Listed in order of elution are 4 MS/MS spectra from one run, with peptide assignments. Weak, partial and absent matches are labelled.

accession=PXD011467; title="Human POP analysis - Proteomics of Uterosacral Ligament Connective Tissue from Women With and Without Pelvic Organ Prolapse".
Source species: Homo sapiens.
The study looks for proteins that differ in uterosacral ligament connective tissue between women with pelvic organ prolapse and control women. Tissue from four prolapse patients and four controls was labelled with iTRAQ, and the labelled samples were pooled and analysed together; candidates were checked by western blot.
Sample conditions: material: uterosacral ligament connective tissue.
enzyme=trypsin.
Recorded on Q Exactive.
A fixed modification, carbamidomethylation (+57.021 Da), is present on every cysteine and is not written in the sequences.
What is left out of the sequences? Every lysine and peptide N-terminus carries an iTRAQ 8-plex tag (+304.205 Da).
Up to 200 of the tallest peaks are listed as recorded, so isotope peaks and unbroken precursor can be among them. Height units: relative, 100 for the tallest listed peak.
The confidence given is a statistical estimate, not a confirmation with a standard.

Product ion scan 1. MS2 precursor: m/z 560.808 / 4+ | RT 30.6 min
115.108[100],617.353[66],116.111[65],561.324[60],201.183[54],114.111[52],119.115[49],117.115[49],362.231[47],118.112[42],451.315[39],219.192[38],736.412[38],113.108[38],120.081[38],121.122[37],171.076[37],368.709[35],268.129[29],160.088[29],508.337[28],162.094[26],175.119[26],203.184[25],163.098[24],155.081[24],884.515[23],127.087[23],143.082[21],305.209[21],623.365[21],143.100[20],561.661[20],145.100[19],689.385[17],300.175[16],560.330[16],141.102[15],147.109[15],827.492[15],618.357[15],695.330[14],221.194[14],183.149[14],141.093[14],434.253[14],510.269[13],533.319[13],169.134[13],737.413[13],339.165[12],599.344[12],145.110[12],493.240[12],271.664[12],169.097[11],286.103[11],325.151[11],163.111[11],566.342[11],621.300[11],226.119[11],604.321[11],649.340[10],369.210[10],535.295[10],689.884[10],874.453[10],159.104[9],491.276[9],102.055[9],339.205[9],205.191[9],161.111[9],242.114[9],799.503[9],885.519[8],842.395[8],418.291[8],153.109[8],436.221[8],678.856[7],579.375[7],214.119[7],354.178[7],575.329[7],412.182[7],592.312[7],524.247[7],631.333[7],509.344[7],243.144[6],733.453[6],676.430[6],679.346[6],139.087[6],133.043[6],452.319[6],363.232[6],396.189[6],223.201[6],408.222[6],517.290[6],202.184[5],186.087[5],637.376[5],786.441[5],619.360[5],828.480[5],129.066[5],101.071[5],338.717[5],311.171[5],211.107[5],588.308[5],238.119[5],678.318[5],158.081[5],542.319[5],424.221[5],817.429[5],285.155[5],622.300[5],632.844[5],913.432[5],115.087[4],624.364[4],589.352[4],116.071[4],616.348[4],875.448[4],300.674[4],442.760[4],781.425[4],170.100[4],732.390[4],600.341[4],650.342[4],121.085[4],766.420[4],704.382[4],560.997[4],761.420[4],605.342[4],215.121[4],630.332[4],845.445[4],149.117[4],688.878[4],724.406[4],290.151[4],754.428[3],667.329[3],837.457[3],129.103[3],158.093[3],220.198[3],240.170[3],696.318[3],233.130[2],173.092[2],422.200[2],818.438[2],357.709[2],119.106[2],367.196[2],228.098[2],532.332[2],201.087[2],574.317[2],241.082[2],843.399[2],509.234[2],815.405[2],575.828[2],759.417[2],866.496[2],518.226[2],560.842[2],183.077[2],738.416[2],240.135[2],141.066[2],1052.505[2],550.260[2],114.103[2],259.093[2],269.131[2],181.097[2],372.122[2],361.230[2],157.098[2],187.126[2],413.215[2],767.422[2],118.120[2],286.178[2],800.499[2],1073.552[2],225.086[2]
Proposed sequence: GPTGPIGPP(ox)GPAGQP(ox)GDK
Conf.: 35%
Other possibilities: something else (confidence 65%)
Ions assigned:
ion	m/z
y1+	451.315
y2+	566.342
y3+	623.365
y4+	736.412
y4++	368.709
y10++	630.332
y11++	678.856
b1+	362.231
b4+	617.353
b6+	827.492
b7+	884.515
y5-NH3++	424.221
b3-H2O+	542.319
b4-H2O+	599.344
b7-H2O+	866.496
a3+	532.332
int GPA	226.119
int GPP(ox)	268.129
int P(ox)GD	286.103
int GPP(ox)G	325.151
int P(ox)GPA	339.165
int PAGQ	354.178
int TGPI	369.210
int P(ox)GPAG	396.189
int PP(ox)GPA	436.221
int PP(ox)GPAG	493.240
int P(ox)GPAGQ	524.247
imm. Q	101.071
cleaved tag	305.209
reporter	113.108
reporter	114.103
reporter	114.111
reporter	115.108
reporter	116.111
reporter	117.115
reporter	118.112
reporter	118.120
reporter	119.106
reporter	119.115
reporter	121.122
int GPP(ox) 13C	269.131
b1+ 13C	363.232
y1+ 13C	452.319
b4+ 13C	618.357
b4+ 13C2	619.360
y3+ 13C	624.364
y4+ 13C	737.413
y4+ 13C2	738.416
b7+ 13C	885.519

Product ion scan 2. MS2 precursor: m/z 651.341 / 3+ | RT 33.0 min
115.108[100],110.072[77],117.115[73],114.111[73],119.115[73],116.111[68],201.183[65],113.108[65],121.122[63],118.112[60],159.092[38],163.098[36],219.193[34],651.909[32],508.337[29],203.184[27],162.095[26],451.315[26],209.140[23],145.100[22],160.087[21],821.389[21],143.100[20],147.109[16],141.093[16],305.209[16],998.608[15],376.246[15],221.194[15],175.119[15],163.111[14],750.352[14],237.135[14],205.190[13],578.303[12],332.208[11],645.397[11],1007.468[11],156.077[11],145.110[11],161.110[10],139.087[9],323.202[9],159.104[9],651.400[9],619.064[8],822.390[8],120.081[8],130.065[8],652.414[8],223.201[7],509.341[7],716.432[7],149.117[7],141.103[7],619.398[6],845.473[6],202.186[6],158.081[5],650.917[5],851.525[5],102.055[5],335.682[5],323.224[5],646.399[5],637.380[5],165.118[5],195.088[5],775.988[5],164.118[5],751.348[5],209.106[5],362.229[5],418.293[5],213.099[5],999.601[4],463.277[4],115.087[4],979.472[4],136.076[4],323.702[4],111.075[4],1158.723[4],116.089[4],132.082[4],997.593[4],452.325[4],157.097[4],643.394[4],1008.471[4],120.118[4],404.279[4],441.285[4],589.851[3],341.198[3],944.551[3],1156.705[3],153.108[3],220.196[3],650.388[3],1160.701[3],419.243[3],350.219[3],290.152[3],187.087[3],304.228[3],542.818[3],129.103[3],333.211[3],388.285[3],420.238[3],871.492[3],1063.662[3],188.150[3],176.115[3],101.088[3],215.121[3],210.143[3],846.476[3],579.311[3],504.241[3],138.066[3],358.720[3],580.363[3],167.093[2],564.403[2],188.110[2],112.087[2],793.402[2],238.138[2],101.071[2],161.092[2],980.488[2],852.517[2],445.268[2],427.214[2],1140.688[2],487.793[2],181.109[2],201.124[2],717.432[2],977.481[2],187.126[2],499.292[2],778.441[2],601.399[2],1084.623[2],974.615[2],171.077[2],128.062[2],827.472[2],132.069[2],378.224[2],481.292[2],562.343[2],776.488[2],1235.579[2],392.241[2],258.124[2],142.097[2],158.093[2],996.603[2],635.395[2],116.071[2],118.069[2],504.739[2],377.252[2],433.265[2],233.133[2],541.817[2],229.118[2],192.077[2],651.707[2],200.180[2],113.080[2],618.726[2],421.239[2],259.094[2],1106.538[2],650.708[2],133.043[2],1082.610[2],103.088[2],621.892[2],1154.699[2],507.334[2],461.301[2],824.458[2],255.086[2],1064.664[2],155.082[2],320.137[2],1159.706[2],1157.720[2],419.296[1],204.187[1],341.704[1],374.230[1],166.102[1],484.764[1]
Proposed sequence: ASN(deam)GDAWVEAHGK via the M+1 peak
Conf.: 90%
Modified residues: deamidation on N3
Theoretical neutral mass: 1950.0057 Da
Intensity explained: 51%
Bond coverage: 11 of 12
Ions assigned:
ion	m/z
y1+	451.315
y2+	508.337
y3+	645.397
y3++	323.202
y4+	716.432
y4++	358.720
y5+	845.473
b1+	376.246
b2+	463.277
b3+	578.303
b5+	750.352
b6+	821.389
b7+	1007.468
b8+	1106.538
b9+	1235.579
b2-H2O+	445.268
a7+	979.472
imm. E	102.055
imm. H	110.072
imm. W	159.092
cleaved tag	305.209
reporter	113.108
reporter	114.111
reporter	115.108
reporter	116.111
reporter	117.115
reporter	118.112
reporter	119.115
reporter	120.118
reporter	121.122
imm. H 13C	111.075
y3++ 13C	323.702
b1+ 13C	377.252
y2+ 13C	509.341
b3+ 13C	579.311
y3+ 13C	646.399
y4+ 13C	717.432
b6+ 13C	822.390
y5+ 13C	846.476
b7+ 13C	1008.471

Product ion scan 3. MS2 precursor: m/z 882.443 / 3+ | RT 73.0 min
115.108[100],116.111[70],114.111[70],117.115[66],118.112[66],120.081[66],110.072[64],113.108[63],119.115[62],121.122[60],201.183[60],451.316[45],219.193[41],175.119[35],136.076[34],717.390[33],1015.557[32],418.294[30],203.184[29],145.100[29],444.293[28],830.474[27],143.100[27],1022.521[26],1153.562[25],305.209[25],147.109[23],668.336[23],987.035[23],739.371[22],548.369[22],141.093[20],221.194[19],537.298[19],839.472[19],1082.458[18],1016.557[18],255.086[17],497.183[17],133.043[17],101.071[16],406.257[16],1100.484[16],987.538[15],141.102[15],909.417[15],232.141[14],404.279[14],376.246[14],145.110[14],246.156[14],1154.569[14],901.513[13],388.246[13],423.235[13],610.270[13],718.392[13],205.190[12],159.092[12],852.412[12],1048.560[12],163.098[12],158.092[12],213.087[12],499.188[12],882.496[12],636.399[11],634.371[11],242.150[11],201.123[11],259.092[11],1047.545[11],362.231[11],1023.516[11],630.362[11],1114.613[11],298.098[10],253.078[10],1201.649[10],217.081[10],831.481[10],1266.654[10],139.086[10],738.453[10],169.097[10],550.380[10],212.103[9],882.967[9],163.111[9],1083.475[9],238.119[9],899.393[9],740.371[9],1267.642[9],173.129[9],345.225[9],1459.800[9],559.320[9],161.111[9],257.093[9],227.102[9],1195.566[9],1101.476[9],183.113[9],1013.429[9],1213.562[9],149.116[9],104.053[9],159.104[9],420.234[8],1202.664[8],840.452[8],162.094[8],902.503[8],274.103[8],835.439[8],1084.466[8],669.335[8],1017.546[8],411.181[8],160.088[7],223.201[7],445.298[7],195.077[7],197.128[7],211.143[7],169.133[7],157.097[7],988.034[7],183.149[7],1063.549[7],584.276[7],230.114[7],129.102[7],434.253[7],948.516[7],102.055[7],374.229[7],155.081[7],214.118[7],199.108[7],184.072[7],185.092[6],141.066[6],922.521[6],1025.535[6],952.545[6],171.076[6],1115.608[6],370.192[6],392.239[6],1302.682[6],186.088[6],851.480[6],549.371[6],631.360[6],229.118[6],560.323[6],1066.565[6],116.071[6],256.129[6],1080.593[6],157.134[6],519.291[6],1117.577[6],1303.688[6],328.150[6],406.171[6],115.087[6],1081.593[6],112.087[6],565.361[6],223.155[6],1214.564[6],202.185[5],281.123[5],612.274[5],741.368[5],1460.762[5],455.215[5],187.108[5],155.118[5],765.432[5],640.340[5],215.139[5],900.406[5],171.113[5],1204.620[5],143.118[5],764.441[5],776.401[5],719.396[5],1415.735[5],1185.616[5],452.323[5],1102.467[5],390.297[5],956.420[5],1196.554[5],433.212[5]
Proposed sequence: TMMACGGSIQTSVNALSADVLGR via the M+2 peak
Conf.: 95%
Modified residues: only the fixed ones
Theoretical neutral mass: 2642.3133 Da
Intensity explained: 40%
Bond coverage: 21 of 22
Ions assigned:
ion	m/z
y1+	175.119
y2+	232.141
y3+	345.225
y4+	444.293
y5+	559.320
y6+	630.362
y7+	717.390
y8+	830.474
y9+	901.513
y10+	1015.557
y11+	1114.613
y12+	1201.649
y13+	1302.682
b1+	406.257
b2+	537.298
b3+	668.336
b4+	739.371
b5+	899.393
b6+	956.420
b8+	1100.484
b9+	1213.562
y1-NH3+	158.092
y17-H2O++	835.439
b2-H2O+	519.291
b8-H2O+	1082.458
b9-H2O+	1195.566
a3+	640.340
int SAD	274.103
imm. Q	101.071
imm. M	104.053
imm. R-NH3	112.087
imm. C(cam)	133.043
reporter	113.108
reporter	114.111
reporter	115.108
reporter	116.111
reporter	117.115
reporter	118.112
reporter	119.115
reporter	121.122
y4+ 13C	445.298
y5+ 13C	560.323
y6+ 13C	631.360
b3+ 13C	669.335
y7+ 13C	718.392
y7+ 13C2	719.396
b4+ 13C	740.371
b4+ 13C2	741.368
y8+ 13C	831.481
y10+ 13C	1016.557
y11+ 13C	1115.608
b9+ 13C	1214.564
y13+ 13C	1303.688

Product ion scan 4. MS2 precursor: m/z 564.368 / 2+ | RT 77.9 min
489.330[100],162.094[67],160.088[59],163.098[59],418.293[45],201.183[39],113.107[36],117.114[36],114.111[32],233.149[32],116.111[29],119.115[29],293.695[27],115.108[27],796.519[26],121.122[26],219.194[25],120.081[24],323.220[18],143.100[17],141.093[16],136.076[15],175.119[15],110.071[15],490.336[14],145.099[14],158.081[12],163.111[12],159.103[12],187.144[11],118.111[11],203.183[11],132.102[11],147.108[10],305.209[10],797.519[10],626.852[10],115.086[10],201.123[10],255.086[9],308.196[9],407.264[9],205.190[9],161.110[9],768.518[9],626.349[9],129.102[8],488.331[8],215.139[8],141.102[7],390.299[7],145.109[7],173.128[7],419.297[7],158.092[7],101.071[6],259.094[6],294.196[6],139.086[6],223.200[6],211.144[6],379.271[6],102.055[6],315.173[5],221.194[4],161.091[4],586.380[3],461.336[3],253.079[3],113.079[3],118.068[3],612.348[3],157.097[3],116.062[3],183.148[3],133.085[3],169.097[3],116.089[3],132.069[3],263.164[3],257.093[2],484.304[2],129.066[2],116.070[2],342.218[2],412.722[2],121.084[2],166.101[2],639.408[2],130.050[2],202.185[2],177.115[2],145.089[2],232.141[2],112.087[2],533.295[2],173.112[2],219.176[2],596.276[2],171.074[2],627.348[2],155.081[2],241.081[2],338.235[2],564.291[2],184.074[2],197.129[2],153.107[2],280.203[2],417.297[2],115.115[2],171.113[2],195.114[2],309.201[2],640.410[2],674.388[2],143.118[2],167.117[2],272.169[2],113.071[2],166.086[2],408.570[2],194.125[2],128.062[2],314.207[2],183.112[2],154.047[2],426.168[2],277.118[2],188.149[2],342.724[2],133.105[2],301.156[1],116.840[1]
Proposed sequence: LAPPLVTL
Conf.: 98%
Modified residues: only the fixed ones
Theoretical neutral mass: 1126.7269 Da
Intensity explained: 40%
Bond coverage: 6 of 7
Peptide ends: one end was not made by the enzyme
Ions assigned:
ion	m/z
y1+	132.102
y2+	233.149
y6+	639.408
b1+	418.293
b2+	489.330
b3+	586.380
b5+	796.519
y2-H2O+	215.139
y3-H2O+	314.207
a1+	390.299
a2+	461.336
int PPL	308.196
int PPLV	407.264
cleaved tag	305.209
reporter	113.107
reporter	114.111
reporter	115.108
reporter	115.115
reporter	116.111
reporter	117.114
reporter	118.111
reporter	119.115
reporter	121.122
y1+ 13C	133.105
int PPL 13C	309.201
b1+ 13C	419.297
b2+ 13C	490.336
y6+ 13C	640.410
b5+ 13C	797.519